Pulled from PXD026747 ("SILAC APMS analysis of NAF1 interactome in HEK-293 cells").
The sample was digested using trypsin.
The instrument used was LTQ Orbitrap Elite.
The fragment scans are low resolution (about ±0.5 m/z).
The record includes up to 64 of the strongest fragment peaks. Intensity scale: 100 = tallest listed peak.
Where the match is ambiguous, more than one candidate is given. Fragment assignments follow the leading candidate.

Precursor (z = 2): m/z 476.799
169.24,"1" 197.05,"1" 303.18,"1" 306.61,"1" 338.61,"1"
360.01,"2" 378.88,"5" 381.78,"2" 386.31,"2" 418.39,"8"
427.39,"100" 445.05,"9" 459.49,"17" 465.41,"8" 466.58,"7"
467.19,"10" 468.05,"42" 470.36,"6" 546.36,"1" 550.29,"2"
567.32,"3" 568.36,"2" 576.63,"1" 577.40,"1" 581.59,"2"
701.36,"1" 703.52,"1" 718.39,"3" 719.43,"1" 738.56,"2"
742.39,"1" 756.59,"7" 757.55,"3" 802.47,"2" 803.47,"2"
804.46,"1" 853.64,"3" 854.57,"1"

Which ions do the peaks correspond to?
427.39 is y8^2, 468.05 is prec-18^2, 418.39 is y8-18^2, 756.59 is y7, 378.88 is y7^2, 853.64 is y8, 757.55 is y7+i, 567.32 is y5, 386.31 is b4, 802.47 is b8, 854.57 is y8+i

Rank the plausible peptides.
VPGK[Label:2H(4)]DTVTK[Label:2H(4)] - almost certain

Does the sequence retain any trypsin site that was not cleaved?
No missed cleavages.

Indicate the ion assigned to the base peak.
The peak at m/z 427.39 is the ion y8^2, which here means the last 8 residues (PGKDTVTK), charge 2+.

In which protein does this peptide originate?
Trifunctional enzyme subunit beta, mitochondrial (HADHB, P55084), residues 269 to 277.

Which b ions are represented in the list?
b4 and b8.